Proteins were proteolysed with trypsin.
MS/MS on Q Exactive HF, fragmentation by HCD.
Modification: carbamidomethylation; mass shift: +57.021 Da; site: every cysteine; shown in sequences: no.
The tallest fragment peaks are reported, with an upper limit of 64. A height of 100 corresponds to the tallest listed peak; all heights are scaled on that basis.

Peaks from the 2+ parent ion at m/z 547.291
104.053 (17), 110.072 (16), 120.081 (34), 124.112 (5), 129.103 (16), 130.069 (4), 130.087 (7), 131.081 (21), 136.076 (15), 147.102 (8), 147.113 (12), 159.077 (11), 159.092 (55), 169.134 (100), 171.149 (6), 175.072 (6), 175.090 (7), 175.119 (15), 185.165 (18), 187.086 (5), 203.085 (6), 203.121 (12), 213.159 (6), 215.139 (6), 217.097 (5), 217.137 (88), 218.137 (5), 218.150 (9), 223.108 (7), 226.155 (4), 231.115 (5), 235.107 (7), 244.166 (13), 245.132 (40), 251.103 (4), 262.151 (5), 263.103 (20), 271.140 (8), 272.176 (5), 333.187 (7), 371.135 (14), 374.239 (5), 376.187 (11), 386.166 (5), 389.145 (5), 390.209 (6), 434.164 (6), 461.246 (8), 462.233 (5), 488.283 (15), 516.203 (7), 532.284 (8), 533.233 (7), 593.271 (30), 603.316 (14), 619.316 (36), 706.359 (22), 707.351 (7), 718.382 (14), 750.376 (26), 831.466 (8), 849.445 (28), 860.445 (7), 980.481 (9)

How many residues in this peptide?
A total of 10 residues.

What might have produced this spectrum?
IMVFDNGVAK (secure)

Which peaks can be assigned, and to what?
217.137 [a2], 245.132 [b2], 120.081 [F immonium], 849.445 [y8], 750.376 [y7], 104.053 [M immonium], 129.103 [y1-18], 488.283 [y5], 603.316 [y6], 147.113 [y1], 980.481 [y9], 218.150 [y2], 271.140 [internal NGV], 130.087 [y1-17], 434.164 [internal FDNG], 374.239 [y4], 386.166 [internal DNGV]

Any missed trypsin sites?
Zero missed sites.

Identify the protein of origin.
non-specific serine/threonine protein kinase (CHLRE_12g560350v5, A0A2K3D5H6), residues 143 to 152.

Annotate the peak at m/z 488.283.
Peak at m/z 488.283, assigned y5: the last 5 residues (NGVAK), charge 1+.

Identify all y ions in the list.
y1, y2, y4, y5, y6, y7, y8 and y9.